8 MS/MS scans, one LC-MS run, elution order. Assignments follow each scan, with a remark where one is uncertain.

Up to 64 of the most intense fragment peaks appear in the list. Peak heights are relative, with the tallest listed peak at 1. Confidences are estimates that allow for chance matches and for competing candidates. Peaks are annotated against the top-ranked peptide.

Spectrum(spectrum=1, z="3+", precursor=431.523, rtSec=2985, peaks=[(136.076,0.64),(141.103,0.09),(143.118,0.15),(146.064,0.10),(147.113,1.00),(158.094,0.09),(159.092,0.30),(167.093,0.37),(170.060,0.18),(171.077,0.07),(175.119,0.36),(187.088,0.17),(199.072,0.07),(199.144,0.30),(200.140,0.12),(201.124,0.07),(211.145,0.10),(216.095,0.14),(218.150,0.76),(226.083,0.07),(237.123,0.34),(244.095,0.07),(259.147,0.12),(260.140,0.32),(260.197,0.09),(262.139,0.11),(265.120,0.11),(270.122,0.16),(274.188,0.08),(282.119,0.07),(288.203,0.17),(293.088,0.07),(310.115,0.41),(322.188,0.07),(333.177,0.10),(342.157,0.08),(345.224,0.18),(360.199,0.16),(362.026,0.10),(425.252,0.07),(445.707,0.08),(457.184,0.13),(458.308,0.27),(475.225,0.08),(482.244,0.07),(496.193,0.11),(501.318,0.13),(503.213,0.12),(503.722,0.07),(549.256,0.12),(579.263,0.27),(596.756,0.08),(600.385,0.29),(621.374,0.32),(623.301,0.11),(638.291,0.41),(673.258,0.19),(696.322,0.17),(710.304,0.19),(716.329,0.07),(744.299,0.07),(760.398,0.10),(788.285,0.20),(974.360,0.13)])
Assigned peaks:
147.113: y1
218.150: y2
167.093: y3^2
260.140: a2
159.092: imm W
696.322: y6
270.122: b2-H2O
216.095: y4-NH3^2
457.184: int DH[Carbamidomethyl]F
503.213: y8^2
200.140: y2-H2O
549.256: y5
496.193: int WDH[Carbamidomethyl]
333.177: y3
445.707: y7^2
201.124: y2-NH3
744.299: b5
ID: TWDH[Carbamidomethyl]FTDDAK
Confidence in the match: 70%

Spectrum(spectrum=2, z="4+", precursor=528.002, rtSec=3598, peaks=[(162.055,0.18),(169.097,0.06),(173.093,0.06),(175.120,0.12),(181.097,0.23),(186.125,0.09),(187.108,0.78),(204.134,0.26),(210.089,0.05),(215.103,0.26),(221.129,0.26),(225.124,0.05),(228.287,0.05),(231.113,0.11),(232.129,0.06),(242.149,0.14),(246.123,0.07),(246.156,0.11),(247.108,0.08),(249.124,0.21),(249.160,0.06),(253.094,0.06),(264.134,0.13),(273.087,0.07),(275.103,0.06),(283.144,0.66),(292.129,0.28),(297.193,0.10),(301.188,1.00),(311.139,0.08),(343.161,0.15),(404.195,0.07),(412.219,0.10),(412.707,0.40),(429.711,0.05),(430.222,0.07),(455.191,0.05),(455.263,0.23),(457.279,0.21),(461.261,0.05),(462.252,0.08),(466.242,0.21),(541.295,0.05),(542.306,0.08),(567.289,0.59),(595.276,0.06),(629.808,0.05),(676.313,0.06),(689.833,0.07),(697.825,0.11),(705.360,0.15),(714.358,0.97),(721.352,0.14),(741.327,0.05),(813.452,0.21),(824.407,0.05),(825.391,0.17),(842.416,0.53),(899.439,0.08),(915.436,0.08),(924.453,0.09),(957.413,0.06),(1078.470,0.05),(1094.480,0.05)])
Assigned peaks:
301.188: y3
187.108: y2-NH3
283.144: a2
842.416: y8
412.707: y8-H2O^2
204.134: y2
825.391: y8-NH3
343.161: int DQV
705.360: y7
697.825: y13^2
412.219: y4-H2O
186.125: y2-H2O
899.439: y9
311.139: b2
824.407: y8-H2O
455.191: int YQY
ID: FYQYIH[Oxidation]DQVGHGAFEPGK
Confidence in the match: 25%
Next best: FYQYIHDQVGH[Oxidation]GAFEPGK 5%
The peaks do not settle the modification site.

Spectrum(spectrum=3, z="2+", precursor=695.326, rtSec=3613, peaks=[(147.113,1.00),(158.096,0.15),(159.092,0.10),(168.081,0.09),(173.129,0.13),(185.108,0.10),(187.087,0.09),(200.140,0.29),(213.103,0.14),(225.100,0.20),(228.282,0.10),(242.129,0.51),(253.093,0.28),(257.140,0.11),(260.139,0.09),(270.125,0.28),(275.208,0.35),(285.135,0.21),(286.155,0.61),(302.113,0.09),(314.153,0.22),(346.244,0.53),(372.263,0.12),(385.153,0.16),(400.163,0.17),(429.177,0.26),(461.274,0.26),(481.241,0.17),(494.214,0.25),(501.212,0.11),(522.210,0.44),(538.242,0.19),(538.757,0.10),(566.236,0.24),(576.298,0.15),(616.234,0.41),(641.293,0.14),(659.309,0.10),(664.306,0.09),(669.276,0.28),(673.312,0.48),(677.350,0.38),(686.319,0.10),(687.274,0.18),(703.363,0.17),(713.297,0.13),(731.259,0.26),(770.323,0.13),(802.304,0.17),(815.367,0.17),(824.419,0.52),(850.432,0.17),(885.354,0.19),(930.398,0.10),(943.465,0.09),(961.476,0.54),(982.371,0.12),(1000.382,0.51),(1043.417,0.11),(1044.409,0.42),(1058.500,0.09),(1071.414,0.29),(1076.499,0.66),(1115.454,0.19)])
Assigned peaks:
147.113: y1
1076.499: y9
286.155: a2
961.476: y8
346.244: y3
824.419: y7
1044.409: b8
677.350: y6
275.208: y2
200.140: int AK
253.093: int DH
461.274: y4
429.177: b3
566.236: b4
314.153: b2
285.135: int HF
225.100: int DH-CO
538.242: a4
1115.454: b9
481.241: y8^2
400.163: int DHF
576.298: y5
713.297: b5
501.212: int DHFT
257.140: int HF-CO
159.092: imm W
686.319: prec-H2O^2
538.757: y9^2
1058.500: y9-H2O
302.113: int WD
943.465: y8-H2O
ID: [Delta:H(2)C(2)]-TWDHFTDDAKK
Confidence in the match: 85%
Theoretical neutral mass: 1388.6361 Da; Cleavages seen: 9 of 10; Source protein: Egg-specific protein (693022, Q17219)

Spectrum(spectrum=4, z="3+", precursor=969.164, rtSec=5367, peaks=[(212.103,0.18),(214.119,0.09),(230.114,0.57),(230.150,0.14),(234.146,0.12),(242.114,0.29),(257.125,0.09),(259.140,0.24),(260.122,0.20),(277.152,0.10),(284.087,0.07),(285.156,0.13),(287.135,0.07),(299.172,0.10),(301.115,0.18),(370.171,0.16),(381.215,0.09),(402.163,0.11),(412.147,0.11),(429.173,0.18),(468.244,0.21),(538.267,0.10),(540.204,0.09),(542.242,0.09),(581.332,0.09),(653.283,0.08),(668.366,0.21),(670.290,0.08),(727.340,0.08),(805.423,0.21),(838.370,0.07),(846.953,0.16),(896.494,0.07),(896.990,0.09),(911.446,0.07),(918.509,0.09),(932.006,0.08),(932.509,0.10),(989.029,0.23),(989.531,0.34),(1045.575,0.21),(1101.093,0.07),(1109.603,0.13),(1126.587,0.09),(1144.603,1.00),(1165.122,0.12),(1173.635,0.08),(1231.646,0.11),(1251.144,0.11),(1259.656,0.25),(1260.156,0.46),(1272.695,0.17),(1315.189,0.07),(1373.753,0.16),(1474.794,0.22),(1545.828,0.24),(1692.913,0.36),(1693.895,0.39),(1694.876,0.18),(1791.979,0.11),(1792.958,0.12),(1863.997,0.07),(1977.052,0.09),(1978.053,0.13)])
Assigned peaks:
1144.603: y10
230.114: int TQ
1260.156: y23^2 iso1
1692.913: y15
989.531: y18^2 iso1
242.114: b3-H2O
1259.656: y23^2
1545.828: y14
989.029: y18^2
1474.794: y13
468.244: y4
805.423: y7
668.366: y6
1045.575: y19^2
260.122: b3
301.115: int QGN[Deamidated]
429.173: int QGN[Deamidated]Q
212.103: int TQ-H2O
1272.695: y11
846.953: y15^2
1373.753: y12
370.171: b4-H2O
230.150: int TK
285.156: int NAV
1978.053: y18 iso1
1109.603: y20^2
234.146: y2
1165.122: y21-NH3^2
402.163: int TQGN[Deamidated]
1791.979: y16
1251.144: y23-NH3^2
299.172: int INA
932.509: y17^2 iso1
918.509: y8
896.990: y16^2 iso1
257.125: int QQ
581.332: y5
381.215: y3
1977.052: y18
1126.587: y10-H2O
670.290: b7-H2O
1173.635: y21^2
932.006: y17^2
1315.189: y24-NH3^2
287.135: int TQG
896.494: y16^2
1101.093: y20-NH3^2
ID: SATQGN[Deamidated]QQINAVFATTKPEIHSLSFSK
Confidence in the match: 90%
Molecular formula: C127H201N35O43; Theoretical neutral mass: 2904.4618 Da; Cleavages seen: 21 of 26

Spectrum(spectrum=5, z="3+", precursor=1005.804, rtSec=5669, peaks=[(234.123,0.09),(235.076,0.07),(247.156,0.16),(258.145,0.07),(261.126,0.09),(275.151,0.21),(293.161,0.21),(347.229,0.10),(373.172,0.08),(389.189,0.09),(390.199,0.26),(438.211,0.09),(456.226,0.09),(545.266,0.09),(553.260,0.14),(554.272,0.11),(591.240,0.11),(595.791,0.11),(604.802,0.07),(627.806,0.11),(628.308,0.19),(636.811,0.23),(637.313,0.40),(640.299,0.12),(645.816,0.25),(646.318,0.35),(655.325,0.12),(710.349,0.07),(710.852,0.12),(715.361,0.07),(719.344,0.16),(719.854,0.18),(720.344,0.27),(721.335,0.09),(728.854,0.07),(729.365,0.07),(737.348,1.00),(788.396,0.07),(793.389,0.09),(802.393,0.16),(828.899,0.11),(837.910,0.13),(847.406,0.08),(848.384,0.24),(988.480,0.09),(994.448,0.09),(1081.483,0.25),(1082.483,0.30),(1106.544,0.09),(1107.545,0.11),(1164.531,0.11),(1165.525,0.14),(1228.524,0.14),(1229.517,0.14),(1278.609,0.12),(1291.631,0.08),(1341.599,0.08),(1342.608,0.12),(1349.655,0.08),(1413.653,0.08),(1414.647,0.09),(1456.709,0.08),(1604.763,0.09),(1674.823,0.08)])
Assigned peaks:
737.348: y6
646.318: b12-H2O^2
1082.483: y9 iso1
720.344: b13-NH3^2
390.199: y3
1081.483: y9
848.384: y7-NH3
719.854: b13-H2O^2
802.393: b14^2
719.344: y6-H2O
1229.517: y10 iso1
1228.524: y10
553.260: y4
1165.525: y10-CH4SO iso1
837.910: b15^2
1342.608: y11 iso1
655.325: b12^2
640.299: y5
1164.531: y10-CH4SO
1107.545: b10
554.272: b10^2
595.791: b11-H2O^2
828.899: b15-H2O^2
994.448: y8
793.389: b14-H2O^2
545.266: b10-H2O^2
1291.631: b12-H2O
1674.823: b15
847.406: y7-H2O
1341.599: y11
1456.709: b13
373.172: y3-NH3
235.076: int M[Oxidation]S
728.854: b13^2
258.145: y2-H2O
604.802: b11^2
ID: [Carbamyl]-LHYIGHSQGATTFFALM[Oxidation]SEQPSYNEK
Confidence in the match: 50%

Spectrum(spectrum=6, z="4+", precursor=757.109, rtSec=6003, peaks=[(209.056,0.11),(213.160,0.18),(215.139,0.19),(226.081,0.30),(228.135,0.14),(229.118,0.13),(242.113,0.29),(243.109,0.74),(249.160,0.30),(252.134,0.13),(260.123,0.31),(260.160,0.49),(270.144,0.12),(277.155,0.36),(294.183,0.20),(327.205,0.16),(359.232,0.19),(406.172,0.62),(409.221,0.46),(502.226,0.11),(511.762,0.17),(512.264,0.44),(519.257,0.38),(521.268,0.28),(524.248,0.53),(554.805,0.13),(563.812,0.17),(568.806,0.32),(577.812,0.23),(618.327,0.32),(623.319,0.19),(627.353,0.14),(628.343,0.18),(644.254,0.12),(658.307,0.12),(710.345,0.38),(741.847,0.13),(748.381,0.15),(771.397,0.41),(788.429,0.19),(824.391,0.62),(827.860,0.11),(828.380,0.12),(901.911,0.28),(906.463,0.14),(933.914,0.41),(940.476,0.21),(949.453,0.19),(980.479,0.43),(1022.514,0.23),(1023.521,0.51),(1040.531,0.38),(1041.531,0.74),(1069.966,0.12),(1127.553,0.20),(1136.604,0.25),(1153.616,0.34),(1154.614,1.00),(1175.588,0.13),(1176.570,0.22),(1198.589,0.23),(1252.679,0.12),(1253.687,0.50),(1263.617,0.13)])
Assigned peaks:
243.109: b2
824.391: y7
406.172: b3
524.248: y4
409.221: y3
980.479: y9
771.397: b7-NH3
933.914: y17^2
519.257: b4
710.345: y6
618.327: b5
226.081: b2-NH3
901.911: y17-CH4SO^2
1198.589: y11
1127.553: y10
623.319: y5
788.429: b7
327.205: int LGVG
741.847: y13^2
1069.966: y20^2
502.226: b4-NH3
827.860: y15^2
ID: NQYLVLGVGTNPN[Deamidated]GDHM[Oxidation]AFGVNSVDSFR
Confidence in the match: 85%
Next best: NQYLVLGVGTNPN[Deamidated]GDH[Oxidation]MAFGVNSVDSFR 10%
The peaks do not settle the modification site.
Molecular formula: C131H197N37O44S; Theoretical neutral mass: 3024.4036 Da; Cleavages seen: 17 of 27

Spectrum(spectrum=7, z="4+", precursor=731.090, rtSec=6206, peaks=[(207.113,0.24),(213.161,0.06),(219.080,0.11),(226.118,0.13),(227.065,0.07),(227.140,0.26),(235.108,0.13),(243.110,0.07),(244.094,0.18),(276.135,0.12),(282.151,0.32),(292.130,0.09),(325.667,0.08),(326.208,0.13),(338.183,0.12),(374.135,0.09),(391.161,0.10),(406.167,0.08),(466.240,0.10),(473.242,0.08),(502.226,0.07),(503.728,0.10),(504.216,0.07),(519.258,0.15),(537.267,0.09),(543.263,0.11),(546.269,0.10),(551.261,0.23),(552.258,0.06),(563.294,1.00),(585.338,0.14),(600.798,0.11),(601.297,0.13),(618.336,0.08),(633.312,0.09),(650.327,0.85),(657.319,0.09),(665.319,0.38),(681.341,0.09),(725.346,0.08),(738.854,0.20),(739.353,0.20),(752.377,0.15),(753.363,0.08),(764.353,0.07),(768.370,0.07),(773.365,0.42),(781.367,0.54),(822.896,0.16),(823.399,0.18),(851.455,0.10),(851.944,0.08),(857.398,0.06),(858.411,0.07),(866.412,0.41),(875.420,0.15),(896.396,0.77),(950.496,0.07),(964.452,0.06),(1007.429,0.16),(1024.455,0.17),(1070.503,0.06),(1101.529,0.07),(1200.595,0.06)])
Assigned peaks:
563.294: y4
650.327: y5
896.396: y7
781.367: y6
282.151: y4^2
207.113: int FS-CO
739.353: b13^2
244.094: int QD
823.399: b15-H2O^2
1024.455: y8
1007.429: y8-NH3
226.118: int PQ
601.297: b11^2
235.108: int FS
338.183: y2
276.135: int FQ
219.080: int M[Oxidation]A
546.269: y4-NH3
391.161: int FQD
466.240: y3
503.728: y8-H2O^2
292.130: int QY
618.336: b6-CH4SO
325.667: y5^2
504.216: y8-NH3^2
213.161: int IV
ID: [Carbamyl]-AIVM[Oxidation]AHAPDHVEFSVSFQDMSPQYR
Confidence in the match: 30%

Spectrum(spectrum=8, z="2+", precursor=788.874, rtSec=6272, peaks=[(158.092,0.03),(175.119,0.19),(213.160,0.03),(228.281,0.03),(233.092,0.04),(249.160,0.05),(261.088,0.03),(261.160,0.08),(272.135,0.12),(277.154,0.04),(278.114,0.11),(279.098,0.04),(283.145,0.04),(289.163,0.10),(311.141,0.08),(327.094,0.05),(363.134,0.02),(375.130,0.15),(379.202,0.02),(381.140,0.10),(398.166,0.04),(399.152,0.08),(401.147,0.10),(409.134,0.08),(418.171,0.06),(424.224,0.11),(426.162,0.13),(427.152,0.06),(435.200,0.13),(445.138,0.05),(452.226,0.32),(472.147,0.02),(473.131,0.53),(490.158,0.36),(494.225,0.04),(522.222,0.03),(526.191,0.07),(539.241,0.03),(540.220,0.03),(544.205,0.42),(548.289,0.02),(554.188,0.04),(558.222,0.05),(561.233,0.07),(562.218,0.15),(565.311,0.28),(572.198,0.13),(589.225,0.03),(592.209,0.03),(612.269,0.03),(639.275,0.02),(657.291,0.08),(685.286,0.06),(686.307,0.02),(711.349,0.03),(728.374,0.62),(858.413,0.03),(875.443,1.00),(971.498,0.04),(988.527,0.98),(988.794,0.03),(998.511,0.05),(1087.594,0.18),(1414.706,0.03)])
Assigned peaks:
875.443: y6
988.527: y7
728.374: y5
473.131: b4-NH3
490.158: b4
452.226: y3
565.311: y4
175.119: y1
1087.594: y8
375.130: b3
572.198: b5-NH3
426.162: int D[Dehydrated]NDV
435.200: y3-NH3
272.135: y2-NH3
424.224: int LFY
278.114: int YN
289.163: y2
261.160: int LF
311.141: int FY
561.233: a5
685.286: b6-NH3
249.160: int YI-CO
327.094: int D[Dehydrated]ND
277.154: int YI
971.498: y7-NH3
283.145: int FY-CO
233.092: a2
261.088: b2
711.349: y5-NH3
589.225: b5
213.160: int VL
858.413: y6-NH3
158.092: y1-NH3
472.147: b4-H2O
548.289: y4-NH3
ID: YD[Dehydrated]NDVLFYIYNR
Confidence in the match: 60%
Next best: YDND[Dehydrated]VLFYIYNR 20%
The peaks do not settle the modification site.

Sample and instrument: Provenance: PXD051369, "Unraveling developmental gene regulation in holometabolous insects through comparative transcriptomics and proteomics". Origin (species): Bombyx mori. The protein sample was treated with trypsin for digestion. How were the spectra acquired? On Orbitrap Exploris 480, using HCD.